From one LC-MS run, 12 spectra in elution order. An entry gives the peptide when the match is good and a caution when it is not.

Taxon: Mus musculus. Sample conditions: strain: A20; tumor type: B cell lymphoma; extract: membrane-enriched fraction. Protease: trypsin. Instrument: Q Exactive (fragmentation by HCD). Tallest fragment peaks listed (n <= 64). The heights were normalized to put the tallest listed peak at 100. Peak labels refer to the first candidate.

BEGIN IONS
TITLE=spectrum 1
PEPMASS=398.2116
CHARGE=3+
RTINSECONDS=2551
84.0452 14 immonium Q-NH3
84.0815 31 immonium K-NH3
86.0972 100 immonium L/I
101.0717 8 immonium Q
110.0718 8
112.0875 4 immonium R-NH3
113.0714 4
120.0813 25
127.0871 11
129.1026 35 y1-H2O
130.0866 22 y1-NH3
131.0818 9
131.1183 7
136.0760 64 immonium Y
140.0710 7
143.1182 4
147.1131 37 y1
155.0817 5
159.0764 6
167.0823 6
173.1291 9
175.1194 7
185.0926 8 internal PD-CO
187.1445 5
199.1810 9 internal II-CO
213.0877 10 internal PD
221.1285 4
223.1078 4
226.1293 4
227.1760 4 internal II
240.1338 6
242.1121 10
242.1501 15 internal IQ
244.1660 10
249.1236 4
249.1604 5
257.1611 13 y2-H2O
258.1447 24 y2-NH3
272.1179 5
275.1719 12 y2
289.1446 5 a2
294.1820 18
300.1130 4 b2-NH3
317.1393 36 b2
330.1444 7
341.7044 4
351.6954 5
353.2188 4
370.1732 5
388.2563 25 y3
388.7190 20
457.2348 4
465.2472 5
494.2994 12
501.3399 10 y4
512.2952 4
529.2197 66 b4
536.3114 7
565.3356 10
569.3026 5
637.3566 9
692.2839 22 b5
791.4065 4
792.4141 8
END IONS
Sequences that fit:
1. RC[Carbamidomethyl]PDYIIQK | 99%

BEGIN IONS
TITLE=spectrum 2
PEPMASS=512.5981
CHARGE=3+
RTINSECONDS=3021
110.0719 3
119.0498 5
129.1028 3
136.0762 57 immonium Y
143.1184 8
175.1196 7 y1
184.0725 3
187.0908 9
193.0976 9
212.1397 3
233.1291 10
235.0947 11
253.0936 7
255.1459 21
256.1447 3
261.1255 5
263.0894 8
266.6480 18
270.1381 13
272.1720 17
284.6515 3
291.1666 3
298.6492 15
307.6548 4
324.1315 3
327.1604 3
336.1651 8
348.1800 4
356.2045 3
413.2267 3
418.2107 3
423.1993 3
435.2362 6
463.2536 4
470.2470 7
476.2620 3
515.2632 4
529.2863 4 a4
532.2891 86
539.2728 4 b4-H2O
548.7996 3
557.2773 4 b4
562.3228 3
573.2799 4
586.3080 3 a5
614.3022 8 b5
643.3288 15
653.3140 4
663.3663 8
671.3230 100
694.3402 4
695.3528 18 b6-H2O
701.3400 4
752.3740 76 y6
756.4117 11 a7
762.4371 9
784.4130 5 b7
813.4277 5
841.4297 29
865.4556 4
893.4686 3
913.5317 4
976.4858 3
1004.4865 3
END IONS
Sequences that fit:
1. FYVFGVATTMMIR | 90%

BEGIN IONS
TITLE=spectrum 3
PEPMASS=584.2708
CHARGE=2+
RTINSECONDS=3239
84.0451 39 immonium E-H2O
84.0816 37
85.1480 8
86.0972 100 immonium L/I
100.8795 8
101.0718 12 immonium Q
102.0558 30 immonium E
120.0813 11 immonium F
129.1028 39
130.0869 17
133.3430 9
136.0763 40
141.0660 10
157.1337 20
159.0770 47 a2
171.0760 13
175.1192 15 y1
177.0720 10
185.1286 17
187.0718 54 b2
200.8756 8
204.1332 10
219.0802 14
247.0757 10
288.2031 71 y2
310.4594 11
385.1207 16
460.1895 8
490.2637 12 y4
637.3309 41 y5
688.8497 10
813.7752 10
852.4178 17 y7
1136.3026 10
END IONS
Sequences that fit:
1. GEESQFSDIR | 99%

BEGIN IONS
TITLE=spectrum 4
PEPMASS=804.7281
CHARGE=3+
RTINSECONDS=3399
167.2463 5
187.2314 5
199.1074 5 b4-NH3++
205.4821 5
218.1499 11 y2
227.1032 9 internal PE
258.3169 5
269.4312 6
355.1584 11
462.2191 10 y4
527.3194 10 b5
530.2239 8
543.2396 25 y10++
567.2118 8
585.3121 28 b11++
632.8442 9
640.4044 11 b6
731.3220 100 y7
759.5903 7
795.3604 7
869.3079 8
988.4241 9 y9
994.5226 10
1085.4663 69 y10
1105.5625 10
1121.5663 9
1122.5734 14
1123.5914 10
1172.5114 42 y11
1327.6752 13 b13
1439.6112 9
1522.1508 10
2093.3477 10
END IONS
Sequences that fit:
1. KEGVILTNENAASPEQPGDEDAK | 90%

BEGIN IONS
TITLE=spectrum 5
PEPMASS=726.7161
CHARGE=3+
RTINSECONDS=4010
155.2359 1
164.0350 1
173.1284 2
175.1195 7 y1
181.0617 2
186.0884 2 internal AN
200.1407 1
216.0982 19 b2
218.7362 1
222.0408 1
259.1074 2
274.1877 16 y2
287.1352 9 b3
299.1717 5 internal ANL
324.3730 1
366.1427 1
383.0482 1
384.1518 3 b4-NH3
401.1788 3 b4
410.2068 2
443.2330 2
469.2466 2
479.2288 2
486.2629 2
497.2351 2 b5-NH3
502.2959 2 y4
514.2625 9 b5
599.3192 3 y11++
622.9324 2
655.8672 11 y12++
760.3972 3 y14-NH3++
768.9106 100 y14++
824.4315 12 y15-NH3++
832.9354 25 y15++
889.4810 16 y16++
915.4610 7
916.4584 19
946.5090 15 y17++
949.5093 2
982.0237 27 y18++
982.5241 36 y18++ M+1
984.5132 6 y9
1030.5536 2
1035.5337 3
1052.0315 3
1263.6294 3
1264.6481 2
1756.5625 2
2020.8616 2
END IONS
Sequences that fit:
1. SQANLQPELGRPQAGEVEVR | 99%

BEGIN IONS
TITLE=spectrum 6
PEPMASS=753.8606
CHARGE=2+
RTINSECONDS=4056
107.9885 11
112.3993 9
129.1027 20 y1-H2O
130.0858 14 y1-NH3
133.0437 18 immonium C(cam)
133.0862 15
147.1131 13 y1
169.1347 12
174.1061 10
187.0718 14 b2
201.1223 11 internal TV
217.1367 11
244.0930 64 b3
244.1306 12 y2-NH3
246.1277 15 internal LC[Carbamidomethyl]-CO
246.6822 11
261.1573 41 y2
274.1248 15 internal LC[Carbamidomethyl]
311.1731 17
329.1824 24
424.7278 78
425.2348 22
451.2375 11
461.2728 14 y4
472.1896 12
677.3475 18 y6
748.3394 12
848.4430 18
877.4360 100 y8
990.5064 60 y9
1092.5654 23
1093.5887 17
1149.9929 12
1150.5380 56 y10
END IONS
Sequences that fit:
1. ADGLC[Carbamidomethyl]LAESETVNK | 99%

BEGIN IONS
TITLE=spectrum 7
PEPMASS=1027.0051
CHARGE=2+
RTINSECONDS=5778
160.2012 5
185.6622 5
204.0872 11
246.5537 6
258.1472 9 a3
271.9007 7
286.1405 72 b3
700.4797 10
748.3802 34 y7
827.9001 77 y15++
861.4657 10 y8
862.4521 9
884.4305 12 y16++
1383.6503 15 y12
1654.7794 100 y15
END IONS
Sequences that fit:
1. ADVLPSSTC[Carbamidomethyl]NFLSETNAVK | 90%

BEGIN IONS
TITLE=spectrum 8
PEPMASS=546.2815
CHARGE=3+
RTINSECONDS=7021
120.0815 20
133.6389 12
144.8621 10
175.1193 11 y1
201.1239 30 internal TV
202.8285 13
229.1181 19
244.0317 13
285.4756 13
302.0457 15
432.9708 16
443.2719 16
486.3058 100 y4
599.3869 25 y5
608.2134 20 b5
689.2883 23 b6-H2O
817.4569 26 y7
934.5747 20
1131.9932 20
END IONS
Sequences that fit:
1. TC[Carbamidomethyl]NMTVLSMLPTLR | 90%

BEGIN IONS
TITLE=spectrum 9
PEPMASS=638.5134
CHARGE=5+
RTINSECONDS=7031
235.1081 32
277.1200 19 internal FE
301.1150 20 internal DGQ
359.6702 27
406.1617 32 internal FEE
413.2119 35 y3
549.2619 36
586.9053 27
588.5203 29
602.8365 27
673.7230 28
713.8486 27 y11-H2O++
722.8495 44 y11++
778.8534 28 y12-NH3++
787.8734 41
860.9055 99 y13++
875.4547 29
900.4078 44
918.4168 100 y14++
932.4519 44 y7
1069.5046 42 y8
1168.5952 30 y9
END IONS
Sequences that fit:
1. IVQAGDKDLDGQLDFEEFVHYLQDHEK | 90%

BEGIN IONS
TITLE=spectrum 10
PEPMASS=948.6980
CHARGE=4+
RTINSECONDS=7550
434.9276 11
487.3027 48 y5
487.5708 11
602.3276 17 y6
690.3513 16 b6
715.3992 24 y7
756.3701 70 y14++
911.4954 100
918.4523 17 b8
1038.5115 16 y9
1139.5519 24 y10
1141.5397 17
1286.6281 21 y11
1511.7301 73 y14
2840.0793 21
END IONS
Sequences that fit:
1. IYEGQVEVNGGEYNVESIDGQPGAFTC[Carbamidomethyl]YLDAGLAR | 90%

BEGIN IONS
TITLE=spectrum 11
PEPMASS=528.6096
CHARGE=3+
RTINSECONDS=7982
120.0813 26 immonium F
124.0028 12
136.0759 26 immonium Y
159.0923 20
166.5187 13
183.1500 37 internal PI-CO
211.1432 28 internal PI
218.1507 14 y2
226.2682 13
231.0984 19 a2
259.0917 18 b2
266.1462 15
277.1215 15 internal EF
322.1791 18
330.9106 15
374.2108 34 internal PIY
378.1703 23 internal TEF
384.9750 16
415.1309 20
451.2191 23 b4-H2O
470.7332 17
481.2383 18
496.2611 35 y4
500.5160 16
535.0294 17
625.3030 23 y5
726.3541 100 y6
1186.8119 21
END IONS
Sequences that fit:
1. EEPIYIITEFMAK | 90%

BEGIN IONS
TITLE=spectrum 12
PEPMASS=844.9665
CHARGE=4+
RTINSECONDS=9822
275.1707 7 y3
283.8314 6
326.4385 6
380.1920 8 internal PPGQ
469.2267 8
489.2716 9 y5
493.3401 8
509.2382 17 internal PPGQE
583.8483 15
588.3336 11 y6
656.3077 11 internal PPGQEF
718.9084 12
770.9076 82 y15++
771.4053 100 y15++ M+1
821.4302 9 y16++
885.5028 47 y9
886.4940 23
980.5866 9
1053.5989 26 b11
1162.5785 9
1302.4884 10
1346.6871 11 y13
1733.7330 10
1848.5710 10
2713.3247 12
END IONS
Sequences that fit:
1. LGLAEQSVLAALAQAVSLTPPGQEFPTVVVDAGK | 60%